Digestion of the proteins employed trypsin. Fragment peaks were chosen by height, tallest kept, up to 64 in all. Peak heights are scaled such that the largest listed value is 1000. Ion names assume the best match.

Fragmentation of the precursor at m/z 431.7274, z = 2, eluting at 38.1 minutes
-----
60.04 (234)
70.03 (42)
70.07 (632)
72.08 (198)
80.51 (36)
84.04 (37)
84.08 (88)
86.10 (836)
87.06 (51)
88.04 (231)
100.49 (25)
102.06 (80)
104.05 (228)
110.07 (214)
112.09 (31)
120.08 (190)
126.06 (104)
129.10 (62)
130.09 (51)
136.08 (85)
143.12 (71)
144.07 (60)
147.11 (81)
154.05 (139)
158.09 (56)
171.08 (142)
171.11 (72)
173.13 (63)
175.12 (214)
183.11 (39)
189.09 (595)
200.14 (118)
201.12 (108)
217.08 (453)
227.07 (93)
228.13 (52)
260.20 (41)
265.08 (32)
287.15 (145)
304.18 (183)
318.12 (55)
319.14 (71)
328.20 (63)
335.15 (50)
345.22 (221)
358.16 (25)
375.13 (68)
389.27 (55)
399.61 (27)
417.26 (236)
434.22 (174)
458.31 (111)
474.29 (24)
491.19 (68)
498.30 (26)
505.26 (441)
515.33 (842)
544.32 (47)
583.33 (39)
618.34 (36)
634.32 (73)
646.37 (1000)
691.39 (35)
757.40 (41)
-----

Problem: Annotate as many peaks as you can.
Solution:
m/z 175.12: y1+
m/z 345.22: y3+
m/z 458.31: y4+
m/z 515.33: y5+
m/z 646.37: y6+
m/z 217.08: b2+
m/z 158.09: y1-NH3+
m/z 328.20: y3-NH3+
m/z 498.30: y5-NH3+
m/z 757.40: y7-H2O+
m/z 60.04: a1+
m/z 189.09: a2+
m/z 143.12: internal GL-CO
m/z 171.11: internal GL
m/z 228.13: internal GLG
m/z 84.04: imm E-H2O
m/z 86.10: imm L/I
m/z 102.06: imm E
m/z 104.05: imm M
m/z 112.09: imm R-NH3

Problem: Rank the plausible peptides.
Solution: SEMGLGLR, 99%

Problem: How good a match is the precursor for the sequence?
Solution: The calculated m/z comes out at 431.7262, for an error of +2.8 ppm.

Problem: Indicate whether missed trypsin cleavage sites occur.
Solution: There are none.